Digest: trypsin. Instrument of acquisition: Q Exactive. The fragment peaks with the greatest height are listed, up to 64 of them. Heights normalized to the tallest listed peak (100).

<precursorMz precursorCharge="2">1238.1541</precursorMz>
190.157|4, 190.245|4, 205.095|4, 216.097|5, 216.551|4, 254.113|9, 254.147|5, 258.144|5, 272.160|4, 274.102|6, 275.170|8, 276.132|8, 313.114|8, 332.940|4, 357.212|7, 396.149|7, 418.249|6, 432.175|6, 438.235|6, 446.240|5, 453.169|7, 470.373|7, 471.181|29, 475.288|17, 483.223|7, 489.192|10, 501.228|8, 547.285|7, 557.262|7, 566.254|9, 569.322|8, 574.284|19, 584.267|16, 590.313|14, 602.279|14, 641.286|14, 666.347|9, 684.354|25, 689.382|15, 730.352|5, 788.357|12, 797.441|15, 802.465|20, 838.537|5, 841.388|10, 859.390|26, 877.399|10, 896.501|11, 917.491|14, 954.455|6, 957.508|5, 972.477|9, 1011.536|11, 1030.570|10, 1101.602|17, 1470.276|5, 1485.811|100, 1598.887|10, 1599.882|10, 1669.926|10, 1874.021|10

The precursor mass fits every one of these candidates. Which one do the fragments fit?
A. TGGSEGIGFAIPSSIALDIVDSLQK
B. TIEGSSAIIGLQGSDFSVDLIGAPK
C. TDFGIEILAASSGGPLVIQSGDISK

A = TGGSEGIGFAIPSSIALDIVDSLQK. Tally of matched b and y ions: 17 for A, 0 for B and 0 for C.

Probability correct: 0.99
Peak annotations: 205.095 GF internal; 216.097 b3; 254.147 SIA-H2O internal; 258.144 y2-NH3; 272.160 SIA internal; 274.102 GSE internal; 275.170 y2; 276.132 GFA internal; 432.175 b5; 471.181 b6-H2O; 475.288 y4; 489.192 b6; 574.284 a7; 584.267 b7-H2O; 590.313 y5; 602.279 b7; 641.286 b8-H2O; 689.382 y6; 788.357 b9-H2O; 802.465 y7; 859.390 b10-H2O; 877.399 b10; 917.491 y8; 972.477 b11-H2O; 1030.570 y9; 1101.602 y10; 1485.811 y14; 1598.887 y15; 1599.882 y15 13C; 1669.926 y16; 1874.021 y18